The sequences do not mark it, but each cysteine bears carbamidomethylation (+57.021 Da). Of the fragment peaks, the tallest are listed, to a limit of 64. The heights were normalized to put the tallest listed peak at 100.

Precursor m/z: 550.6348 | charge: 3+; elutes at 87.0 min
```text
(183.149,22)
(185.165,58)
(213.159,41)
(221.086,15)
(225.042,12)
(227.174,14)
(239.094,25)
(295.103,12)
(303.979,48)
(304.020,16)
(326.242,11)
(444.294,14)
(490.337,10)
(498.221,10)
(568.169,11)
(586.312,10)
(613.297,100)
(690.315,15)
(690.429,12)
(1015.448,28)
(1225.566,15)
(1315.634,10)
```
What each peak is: a(2) at 185.165, b(2) at 213.159, int(LL) at 227.174, b(3) at 326.242, int(PLGDD) at 498.221, y(10)++ at 613.297, y(8) at 1015.448, y(10) at 1225.566
Sequence: VLLVPLGDDFRYDK
Conf.: 90%
Mods: none
Chemical formula: C77H120N18O22
Precursor mass error: +0.1 ppm
Bonds covered: 4 of 13
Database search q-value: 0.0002
Order not fixed by the main ion series: V1-L2, P5-L6, G7-K14

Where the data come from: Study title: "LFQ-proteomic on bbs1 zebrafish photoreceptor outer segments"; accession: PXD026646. Origin (species): Danio rerio. Sample conditions: material: photoreceptor outer segments (retina); genotype: bbs1 knockout; time: adult, 5 months; extract: sucrose gradient enriched outer segments. Peptides were generated by digestion with trypsin. Precursors were fragmented using HCD; instrument: Q Exactive HF.